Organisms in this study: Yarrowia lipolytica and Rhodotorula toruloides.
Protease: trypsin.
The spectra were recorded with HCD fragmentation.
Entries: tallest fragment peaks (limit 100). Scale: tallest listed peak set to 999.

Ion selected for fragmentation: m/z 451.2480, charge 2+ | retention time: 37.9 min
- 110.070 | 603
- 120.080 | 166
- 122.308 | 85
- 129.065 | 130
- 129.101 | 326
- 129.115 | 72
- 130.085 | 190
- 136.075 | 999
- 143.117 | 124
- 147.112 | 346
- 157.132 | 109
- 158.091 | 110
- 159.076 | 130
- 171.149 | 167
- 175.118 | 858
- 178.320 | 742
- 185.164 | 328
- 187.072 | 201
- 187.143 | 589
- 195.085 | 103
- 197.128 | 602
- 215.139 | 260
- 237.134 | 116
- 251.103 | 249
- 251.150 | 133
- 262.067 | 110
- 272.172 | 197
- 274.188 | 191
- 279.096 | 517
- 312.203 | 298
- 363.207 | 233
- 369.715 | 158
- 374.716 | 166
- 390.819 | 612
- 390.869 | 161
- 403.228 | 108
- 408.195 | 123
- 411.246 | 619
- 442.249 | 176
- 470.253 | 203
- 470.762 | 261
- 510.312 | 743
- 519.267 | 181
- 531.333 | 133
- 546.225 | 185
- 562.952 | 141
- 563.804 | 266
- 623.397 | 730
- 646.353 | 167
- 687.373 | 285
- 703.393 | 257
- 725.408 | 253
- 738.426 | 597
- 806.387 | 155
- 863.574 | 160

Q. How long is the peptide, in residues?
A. 7 residues long.

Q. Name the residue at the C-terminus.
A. Arginine [R].

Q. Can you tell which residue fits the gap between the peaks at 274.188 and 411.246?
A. gap=137.058; residue=histidine (H); residue mass=137.059

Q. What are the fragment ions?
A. 175.118 y1 | 274.188 y2 | 411.246 y3 | 510.312 y4 | 623.397 y5 | 312.203 y5^2 | 738.426 y6 | 369.715 y6^2 | 279.096 b2 | 158.091 y1-17 | 251.103 a2 | 237.134 int VH | 110.070 immonium H | 136.075 immonium Y

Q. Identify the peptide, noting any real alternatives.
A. YDIVHVR
How sure: confident, 99%

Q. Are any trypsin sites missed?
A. Missed sites: 0.